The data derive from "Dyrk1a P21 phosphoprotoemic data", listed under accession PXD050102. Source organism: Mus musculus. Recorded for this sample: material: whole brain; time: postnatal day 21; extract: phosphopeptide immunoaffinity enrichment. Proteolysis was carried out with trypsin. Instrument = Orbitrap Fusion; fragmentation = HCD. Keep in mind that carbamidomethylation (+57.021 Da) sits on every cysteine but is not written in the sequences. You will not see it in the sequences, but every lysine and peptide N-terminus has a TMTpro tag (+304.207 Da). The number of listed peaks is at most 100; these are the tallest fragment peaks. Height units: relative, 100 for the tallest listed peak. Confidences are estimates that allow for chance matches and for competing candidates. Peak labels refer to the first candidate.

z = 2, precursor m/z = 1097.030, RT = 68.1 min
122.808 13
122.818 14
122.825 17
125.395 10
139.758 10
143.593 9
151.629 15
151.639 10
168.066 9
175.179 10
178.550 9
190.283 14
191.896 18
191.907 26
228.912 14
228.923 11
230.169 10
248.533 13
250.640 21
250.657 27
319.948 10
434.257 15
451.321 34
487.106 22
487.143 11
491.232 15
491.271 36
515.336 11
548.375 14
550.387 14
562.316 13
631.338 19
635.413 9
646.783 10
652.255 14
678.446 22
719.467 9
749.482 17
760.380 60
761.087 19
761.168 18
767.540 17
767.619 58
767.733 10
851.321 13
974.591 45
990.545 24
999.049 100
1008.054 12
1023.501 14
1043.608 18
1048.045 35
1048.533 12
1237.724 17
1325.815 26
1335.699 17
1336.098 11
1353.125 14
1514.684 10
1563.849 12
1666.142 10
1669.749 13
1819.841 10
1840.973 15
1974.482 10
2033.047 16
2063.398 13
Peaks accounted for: 451.321 (y1), 550.387 (y2), 678.446 (y3), 749.482 (y4), 974.591 (y6), 1335.699 (y9), 434.257 (b1), 562.316 (b3), 1043.608 (y7-H3PO4), 1237.724 (y9-H3PO4), 631.338 (b4-H3PO4), 760.380 (b5-H3PO4), 1048.045 (prec-H3PO4²⁺)
Sequence: EAGS[+79.9663]EPPS[+79.9663]PQAQVK
How sure: secure
Also possible: none found
Modifications: phosphorylation on S4 and phosphorylation on S8
Elemental formula: C76[13C]14H149N19[15N]4O35P2
Explained intensity: 27%
Bond coverage: 8 of 13
Species: Mus musculus